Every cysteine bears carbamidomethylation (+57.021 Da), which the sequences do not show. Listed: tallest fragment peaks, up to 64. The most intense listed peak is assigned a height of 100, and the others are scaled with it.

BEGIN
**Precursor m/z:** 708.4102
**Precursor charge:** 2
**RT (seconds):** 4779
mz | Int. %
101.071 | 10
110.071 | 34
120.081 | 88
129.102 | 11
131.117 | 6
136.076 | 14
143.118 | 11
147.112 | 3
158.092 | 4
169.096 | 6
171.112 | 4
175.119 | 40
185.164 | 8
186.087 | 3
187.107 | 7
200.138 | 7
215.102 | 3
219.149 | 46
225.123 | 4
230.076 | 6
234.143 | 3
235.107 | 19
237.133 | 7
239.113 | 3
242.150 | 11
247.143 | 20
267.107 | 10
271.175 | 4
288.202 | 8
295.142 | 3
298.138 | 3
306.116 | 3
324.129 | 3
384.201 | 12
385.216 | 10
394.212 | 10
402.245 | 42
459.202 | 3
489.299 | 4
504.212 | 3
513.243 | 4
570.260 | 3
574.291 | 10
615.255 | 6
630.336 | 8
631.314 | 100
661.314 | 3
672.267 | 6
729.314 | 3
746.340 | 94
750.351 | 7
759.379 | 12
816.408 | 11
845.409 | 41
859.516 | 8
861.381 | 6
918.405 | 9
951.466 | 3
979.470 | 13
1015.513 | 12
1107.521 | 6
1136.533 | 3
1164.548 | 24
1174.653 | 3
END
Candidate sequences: {"IQESVGSIIGVVSK": "uncertain, 55%"}
Observed mass: 1414.806 Da
Annotated peaks: [(101.071, "immonium Q"), (129.102, "y(1)-H2O"), (147.112, "y(1)"), (225.123, "b(2)-NH3"), (234.143, "y(2)"), (242.150, "b(2)"), (489.299, "y(5)"), (859.516, "y(9)"), (1174.653, "y(12)")]
Likely also present: VFFVHEGYQGLVDGGDNIR (3+), giving y(1) 175.119, b(2) 247.143, y(2) 288.202, b(3) 394.212, y(3) 402.245, y(5) 574.291, b(5) 630.336, y(6) 631.314, y(7) 746.340, b(6) 759.379, y(8) 845.409, y(10) 1015.513, b(9) 1107.521

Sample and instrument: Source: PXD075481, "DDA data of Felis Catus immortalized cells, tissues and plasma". The origin of the sample is Felis catus. Conditions of this sample: material: brain tissue; health: healthy. Proteins were proteolysed with trypsin. Mass spectrometer Q Exactive HF, fragmentation HCD.